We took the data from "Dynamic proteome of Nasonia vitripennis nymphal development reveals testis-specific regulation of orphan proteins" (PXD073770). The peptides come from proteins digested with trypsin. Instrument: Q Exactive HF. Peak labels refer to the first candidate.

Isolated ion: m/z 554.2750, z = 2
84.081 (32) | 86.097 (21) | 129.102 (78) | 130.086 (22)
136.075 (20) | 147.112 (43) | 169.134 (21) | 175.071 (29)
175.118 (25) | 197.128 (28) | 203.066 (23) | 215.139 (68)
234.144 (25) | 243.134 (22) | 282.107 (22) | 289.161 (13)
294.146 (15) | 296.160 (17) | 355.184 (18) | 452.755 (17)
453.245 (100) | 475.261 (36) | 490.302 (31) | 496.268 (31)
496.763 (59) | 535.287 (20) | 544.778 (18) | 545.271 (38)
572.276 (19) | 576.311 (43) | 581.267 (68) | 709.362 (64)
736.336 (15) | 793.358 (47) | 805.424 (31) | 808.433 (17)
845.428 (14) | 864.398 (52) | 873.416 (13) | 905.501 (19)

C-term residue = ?
Arginine, R.

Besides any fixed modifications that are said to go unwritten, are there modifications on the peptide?
Negative.

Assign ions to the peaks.
175.118: y1, 289.161: y3, 581.267: y5, 709.362: y6, 355.184: y6^2, 808.433: y7, 453.245: y8^2, 496.763: y9^2, 203.066: b2, 282.107: b3-H2O, 175.071: a2, 545.271: precursor-H2O^2, 84.081: imm. K-NH3, 136.075: imm. Y

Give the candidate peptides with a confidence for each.
DSPVKYEGGR
Estimated confidence: 99%
Apparently also in the isolation window: ELAGC[+57.0215]TGATAR, charge 2, m/z 553.77; its peaks: 243.134: b2, 475.261: y5, 576.311: y6, 736.336: y7, 793.358: y8, 864.398: y9